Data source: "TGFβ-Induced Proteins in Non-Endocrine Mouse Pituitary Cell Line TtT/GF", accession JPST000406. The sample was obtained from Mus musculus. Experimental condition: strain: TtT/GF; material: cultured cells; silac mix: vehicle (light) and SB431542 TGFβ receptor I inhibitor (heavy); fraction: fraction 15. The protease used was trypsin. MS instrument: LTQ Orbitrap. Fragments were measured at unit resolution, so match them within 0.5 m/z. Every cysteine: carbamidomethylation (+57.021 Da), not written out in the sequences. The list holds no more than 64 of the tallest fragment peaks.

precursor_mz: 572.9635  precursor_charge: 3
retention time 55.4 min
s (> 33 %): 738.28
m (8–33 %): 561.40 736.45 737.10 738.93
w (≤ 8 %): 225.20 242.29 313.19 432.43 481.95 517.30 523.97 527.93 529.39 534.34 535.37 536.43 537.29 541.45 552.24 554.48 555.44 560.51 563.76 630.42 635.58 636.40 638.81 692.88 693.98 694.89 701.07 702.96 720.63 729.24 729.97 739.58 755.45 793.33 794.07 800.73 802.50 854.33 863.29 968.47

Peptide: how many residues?
Residue count: 15.

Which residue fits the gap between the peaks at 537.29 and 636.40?
With a residue mass of 99.07, valine (V) matches the gap of 99.11.

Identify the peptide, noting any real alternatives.
LQAQQDAVNIVCHSK(+6)
Certainty: 99%

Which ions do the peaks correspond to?
y4+ at 537.29, y5+ at 636.40, y11++ at 638.81, y12++ at 702.96, y13++ at 738.28, y14++ at 802.50, y14+++ at 535.37, b2+ at 242.29, y12-H2O++ at 693.98, b2-NH3+ at 225.20

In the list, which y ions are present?
y4, y5, y11, y12, y13 and y14.

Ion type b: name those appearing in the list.
b2.